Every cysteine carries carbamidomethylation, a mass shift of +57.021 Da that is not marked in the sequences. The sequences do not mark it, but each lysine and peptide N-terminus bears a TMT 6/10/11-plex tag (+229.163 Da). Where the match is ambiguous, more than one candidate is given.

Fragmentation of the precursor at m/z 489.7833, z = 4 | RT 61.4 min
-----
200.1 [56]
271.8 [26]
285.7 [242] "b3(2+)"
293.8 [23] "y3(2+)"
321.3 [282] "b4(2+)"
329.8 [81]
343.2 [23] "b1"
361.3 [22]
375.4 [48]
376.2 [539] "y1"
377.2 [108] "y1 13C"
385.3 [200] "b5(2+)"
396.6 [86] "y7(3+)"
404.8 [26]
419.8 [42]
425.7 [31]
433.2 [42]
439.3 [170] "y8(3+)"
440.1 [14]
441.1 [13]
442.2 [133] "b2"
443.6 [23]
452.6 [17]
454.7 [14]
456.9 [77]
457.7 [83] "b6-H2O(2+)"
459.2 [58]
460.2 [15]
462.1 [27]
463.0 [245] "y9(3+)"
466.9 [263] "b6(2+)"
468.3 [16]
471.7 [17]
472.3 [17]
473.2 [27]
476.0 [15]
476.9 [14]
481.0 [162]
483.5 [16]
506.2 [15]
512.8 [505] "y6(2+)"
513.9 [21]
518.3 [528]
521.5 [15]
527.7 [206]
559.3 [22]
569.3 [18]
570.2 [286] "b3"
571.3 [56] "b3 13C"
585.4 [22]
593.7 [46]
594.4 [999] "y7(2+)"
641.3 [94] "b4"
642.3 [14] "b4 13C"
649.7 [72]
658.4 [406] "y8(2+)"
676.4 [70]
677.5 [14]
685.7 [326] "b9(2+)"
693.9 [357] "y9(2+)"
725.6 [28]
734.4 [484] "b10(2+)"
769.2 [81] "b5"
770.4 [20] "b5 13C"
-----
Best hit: LVQAQYWHDPIK
Estimated probability: 99%
Modifications: only the fixed ones; Formula: C87[13C]8H144N20[15N]2O22; Theoretical neutral mass: 1955.1035 Da; Matched intensity: 75%; Protein: Palmitoyl-protein thioesterase 1 (Ppt1, O88531); Species: Mus musculus; Measured neutral mass: 1955.104 Da

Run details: Sample origin: Mus musculus. Digest: trypsin. Fragmentation by CID. The fragment scans are low resolution (about ±0.5 m/z).